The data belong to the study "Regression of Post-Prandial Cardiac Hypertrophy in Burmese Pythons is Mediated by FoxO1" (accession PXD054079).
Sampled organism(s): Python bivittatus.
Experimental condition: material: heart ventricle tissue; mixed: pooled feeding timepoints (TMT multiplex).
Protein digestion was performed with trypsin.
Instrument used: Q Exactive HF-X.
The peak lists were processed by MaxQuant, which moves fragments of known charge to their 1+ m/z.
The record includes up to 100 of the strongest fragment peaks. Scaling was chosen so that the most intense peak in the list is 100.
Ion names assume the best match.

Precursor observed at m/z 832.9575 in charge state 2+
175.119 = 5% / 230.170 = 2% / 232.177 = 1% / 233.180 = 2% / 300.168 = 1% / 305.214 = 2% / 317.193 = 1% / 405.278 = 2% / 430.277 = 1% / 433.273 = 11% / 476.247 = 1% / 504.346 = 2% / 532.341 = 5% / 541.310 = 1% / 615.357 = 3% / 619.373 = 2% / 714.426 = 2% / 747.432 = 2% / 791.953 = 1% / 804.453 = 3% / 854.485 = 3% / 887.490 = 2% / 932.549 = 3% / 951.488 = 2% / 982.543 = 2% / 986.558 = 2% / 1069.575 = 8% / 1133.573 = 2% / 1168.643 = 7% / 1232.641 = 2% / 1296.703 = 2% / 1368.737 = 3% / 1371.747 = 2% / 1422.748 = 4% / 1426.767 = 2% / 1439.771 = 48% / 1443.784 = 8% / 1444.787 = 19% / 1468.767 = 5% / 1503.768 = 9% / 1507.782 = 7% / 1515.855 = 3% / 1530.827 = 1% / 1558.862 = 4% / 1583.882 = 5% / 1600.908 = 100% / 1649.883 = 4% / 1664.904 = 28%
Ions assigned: 175.119 y1; 317.193 y3; 430.277 y4; 615.357 y6; 714.426 y7; 1133.573 y11; 1232.641 y12; 433.273 b1; 532.341 b2; 619.373 b3; 747.432 b4; 804.453 b5; 951.488 b6; 300.168 y3-NH3; 541.310 y5-NH3; 854.485 y9-CH4SO; 982.543 y10-CH4SO; 1069.575 y11-CH4SO; 1168.643 y12-CH4SO; 887.490 b6-CH4SO; 986.558 b7-CH4SO; 405.278 a1; 504.346 a2; 1664.904 precursor; 305.214 tag ion
Peptide matches:
#1 (tmtpro)-QVSQGM(ox)VGQLAAR (90%)
Modifications: a TMTpro tag on the N-terminus and oxidation on M6 | Mass error: +0.3 ppm | Intensity explained: 30% | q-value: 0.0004 | Source protein: RuvB-like helicase (RUVBL2, A0A9F2NH56) | Protein positions: 40-52 | Protein's organism: Python bivittatus